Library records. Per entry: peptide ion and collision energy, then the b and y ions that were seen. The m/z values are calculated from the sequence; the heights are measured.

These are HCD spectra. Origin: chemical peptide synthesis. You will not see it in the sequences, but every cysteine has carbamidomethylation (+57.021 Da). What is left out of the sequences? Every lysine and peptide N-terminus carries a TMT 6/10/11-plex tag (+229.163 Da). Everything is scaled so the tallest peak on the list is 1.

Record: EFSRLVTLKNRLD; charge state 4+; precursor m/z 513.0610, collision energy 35
375.211,0.67 b4^2
511.657,0.67 b9^3
544.835,1.00 y7^2
594.369,0.67 y8^2
650.911,0.67 y9^2

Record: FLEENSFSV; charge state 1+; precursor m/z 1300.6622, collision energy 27
377.239,0.41 b1
490.323,0.44 b2
619.365,0.77 b3
748.408,0.80 b4
862.451,0.75 b5
949.483,0.88 b6
1096.551,1.00 b7
1183.583,0.71 b8

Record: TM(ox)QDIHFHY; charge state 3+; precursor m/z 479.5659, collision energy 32
182.081,1.00 y1
302.137,0.62 y4^2
319.140,0.84 y2
331.218,0.44 b1
358.679,0.41 y5^2
416.193,0.05 y6^2
466.208,0.49 y3
478.253,0.52 b2
486.245,0.46 b6^2
559.779,0.11 b7^2
603.267,0.63 y4
606.312,0.19 b3
628.308,0.10 b8^2
716.352,0.19 y5
721.339,0.97 b4
831.378,0.16 y6
834.423,0.46 b5
959.437,0.03 y7
971.482,0.11 b6
1118.550,0.08 b7

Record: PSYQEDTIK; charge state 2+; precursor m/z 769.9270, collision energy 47
376.276,1.00 y1
414.255,0.72 b2
489.360,0.23 y2
577.318,0.32 b3
590.407,0.45 y3
705.377,0.19 b4
834.419,0.14 b5
949.446,0.47 b6
1050.494,0.06 b7

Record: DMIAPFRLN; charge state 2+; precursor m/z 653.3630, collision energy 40
133.061,0.09 y1
246.145,0.03 y2
345.197,0.61 b1
359.206,0.08 y6^2
402.246,0.02 y3
476.238,0.53 b2
530.794,0.51 b7^2
587.336,0.09 b8^2
589.322,0.57 b3
646.367,0.09 y5
660.359,1.00 b4
717.404,0.16 y6
757.412,0.04 b5
830.488,0.06 y7
904.480,0.08 b6
961.529,0.21 y8

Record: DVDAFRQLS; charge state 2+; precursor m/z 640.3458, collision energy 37
106.050,0.04 y1
219.134,0.05 y2
345.197,0.36 b1
347.193,0.01 y3
444.266,0.11 b2
467.253,0.47 b6^2
468.251,0.06 y8^2
503.294,0.06 y4
531.282,0.21 b7^2
559.292,1.00 b3
587.825,0.15 b8^2
630.330,0.79 b4
650.362,0.05 y5
721.399,0.79 y6
777.398,0.32 b5
836.426,0.11 y7
933.499,0.04 b6
935.495,0.35 y8
1061.558,0.02 b7

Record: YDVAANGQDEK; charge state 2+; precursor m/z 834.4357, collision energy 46
376.276,0.15 y1
393.234,0.15 b1
505.318,0.16 y2
508.260,1.00 b2
607.329,0.22 b3
620.345,0.05 y3
678.366,0.20 b4
748.404,0.01 y4
749.403,0.06 b5
805.425,0.03 y5
863.446,0.03 b6
919.468,0.01 y6
920.468,0.02 b7
990.505,0.02 y7
1061.542,0.01 y8

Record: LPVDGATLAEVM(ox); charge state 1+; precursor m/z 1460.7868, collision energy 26
343.254,0.17 b1
440.307,0.01 b2
539.375,0.08 b3
578.285,0.01 y5
654.402,1.00 b4
679.333,0.02 y6
711.424,0.04 b5
782.461,0.18 b6
807.392,0.02 y8
883.509,0.21 b7
922.419,0.01 y9
996.593,0.45 b8
1067.630,0.50 b9
1118.540,0.43 y11
1196.672,0.73 b10
1295.741,0.86 b11

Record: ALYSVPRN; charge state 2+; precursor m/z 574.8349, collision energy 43
133.061,0.04 y1
301.207,0.46 b1
386.215,0.14 y3
414.291,0.56 b2
572.315,0.07 y5
577.355,0.52 b3
664.387,1.00 b4
763.455,0.20 b5
848.462,0.14 y7